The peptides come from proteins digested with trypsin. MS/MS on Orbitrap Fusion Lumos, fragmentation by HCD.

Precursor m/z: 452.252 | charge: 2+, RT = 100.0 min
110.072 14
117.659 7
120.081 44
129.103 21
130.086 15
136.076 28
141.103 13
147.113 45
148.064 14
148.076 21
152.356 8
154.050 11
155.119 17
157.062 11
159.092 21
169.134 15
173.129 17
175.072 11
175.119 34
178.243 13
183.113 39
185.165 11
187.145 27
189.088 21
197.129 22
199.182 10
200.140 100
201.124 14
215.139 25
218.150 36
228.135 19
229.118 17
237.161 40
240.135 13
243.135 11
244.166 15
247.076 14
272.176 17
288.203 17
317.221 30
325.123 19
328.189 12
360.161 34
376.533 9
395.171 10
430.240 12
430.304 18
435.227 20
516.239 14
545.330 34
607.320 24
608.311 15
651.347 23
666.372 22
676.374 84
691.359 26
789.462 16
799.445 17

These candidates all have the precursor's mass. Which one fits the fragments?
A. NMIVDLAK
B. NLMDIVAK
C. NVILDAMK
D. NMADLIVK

B (NLMDIVAK). b and y ion matches: 4 for A, 8 for B, 2 for C and 2 for D.

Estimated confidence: 0.99
Assignments: 147.113 -> y(1) +K; 218.150 -> y(2) +A; 317.221 -> y(3) +V; 430.304 -> y(4) +I; 545.330 -> y(5) +D; 676.374 -> y(6) +M; 789.462 -> y(7) +L; 228.135 -> b(2) +NL; 129.103 -> y(1)-H2O; 130.086 -> y(1)-NH3; 201.124 -> y(2)-NH3; 200.140 -> a(2); 328.189 -> int(DIV); 360.161 -> int(LMD)